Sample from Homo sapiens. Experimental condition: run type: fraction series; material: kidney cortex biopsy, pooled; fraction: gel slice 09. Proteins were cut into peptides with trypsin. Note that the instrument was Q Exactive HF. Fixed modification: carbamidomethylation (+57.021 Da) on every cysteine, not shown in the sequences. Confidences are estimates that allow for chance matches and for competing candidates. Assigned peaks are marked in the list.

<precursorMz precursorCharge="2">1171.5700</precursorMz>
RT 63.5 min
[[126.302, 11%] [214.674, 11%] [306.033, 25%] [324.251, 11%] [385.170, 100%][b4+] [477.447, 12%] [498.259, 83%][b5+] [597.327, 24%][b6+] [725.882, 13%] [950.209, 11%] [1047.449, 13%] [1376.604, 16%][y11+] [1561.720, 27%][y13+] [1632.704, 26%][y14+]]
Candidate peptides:
  [+42.0106]-DLGGIVLANACGPCIGQWDRK: low, 40%